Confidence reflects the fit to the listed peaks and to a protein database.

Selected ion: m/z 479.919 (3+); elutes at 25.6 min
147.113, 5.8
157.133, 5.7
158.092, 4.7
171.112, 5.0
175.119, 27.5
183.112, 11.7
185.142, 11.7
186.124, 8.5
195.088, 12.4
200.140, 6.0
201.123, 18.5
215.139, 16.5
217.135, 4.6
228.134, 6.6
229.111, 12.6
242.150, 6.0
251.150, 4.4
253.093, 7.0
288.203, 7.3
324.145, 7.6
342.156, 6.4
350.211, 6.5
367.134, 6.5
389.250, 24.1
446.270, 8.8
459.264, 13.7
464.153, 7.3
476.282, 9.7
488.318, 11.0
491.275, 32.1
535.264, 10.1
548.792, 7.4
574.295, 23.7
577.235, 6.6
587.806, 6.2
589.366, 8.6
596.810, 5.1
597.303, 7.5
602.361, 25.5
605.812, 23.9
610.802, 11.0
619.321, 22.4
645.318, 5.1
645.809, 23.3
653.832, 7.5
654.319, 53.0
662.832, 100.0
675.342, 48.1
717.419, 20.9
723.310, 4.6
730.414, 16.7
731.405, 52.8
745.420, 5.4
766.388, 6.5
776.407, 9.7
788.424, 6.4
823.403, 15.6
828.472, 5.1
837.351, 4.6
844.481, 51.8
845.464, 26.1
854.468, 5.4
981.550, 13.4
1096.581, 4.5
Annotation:
158.092 y1-NH3
175.119 y1
183.112 int(VT-H2O)
186.124 y3-H2O^2
200.140 a2
201.123 int(VT)
215.139 int(TL)
228.134 b2
251.150 int(HL)
253.093 int(DH)
288.203 y2
367.134 int(NDH)
389.250 y3
488.318 y4
491.275 y8^2
548.792 y9^2
577.235 b5-NH3
596.810 y10-H2O^2
597.303 y10-NH3^2
602.361 y5
605.812 y10^2
653.832 y11-H2O^2
654.319 y11-NH3^2
662.832 y11^2
731.405 y6
844.481 y7
981.550 y8
1096.581 y9
First choice: INNDHLENVTLR 99%
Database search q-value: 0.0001 | Precursor neutral mass: 1436.735 Da

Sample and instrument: The sample comes from Arabidopsis thaliana. Recorded for this sample: strain: PSB-D; material: cell suspension culture. Digestion was done with trypsin. Mass spectrometer: Q Exactive.